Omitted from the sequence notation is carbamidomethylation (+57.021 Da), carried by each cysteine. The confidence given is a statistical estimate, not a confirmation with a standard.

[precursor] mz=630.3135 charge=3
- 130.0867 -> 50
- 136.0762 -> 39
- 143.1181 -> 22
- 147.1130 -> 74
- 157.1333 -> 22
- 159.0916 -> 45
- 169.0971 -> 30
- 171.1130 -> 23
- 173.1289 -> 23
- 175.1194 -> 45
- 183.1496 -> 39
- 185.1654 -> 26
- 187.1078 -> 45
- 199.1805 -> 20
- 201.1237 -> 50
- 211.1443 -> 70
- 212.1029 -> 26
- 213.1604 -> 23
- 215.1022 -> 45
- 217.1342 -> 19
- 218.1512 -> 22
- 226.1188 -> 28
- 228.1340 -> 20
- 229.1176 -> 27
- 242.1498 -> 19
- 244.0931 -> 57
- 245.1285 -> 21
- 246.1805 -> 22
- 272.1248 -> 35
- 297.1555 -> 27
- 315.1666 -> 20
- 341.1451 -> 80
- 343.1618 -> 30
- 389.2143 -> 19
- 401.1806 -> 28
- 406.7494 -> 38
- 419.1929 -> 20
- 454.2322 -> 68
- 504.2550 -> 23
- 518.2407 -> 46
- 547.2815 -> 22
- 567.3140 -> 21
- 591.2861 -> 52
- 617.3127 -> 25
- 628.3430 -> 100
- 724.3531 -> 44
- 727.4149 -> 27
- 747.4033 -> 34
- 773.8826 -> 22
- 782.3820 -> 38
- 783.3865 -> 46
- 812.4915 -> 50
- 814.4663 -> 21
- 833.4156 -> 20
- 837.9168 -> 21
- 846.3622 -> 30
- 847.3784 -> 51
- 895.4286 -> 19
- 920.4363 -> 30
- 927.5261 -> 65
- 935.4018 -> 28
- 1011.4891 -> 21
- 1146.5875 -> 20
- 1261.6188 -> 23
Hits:
1) VN[+0.9840]GAVWDLDRPFEGNAK [0.99]
PTMs: deamidation on N2
Monoisotopic mass: 1887.9115 Da
Matched intensity: 31%
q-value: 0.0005
From protein: Threonine--tRNA ligase, cytoplasmic (tars-1, P52709)
Observed mass: 1887.919 Da
Peaks accounted for:
147.1130: y1
244.0931: internal N[+0.9840]GA
201.1237: y2-NH3
130.0867: y1-NH3
159.0916: imm(W)
187.1078: a2
215.1022: b2
724.3531: y12(2+)
272.1248: b3
343.1618: b4
401.1806: internal VWD
1261.6188: y11
218.1512: y2
773.8826: y13(2+)
837.9168: y15(2+)
315.1666: y3-NH3
1146.5875: y10
228.1340: internal GAV
895.4286: y16(2+)
389.2143: y4

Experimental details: Species listed for the study: Caenorhabditis elegans and Homo sapiens. The enzyme used for digestion was trypsin. Spectra from Q Exactive HF, fragmentation method HCD.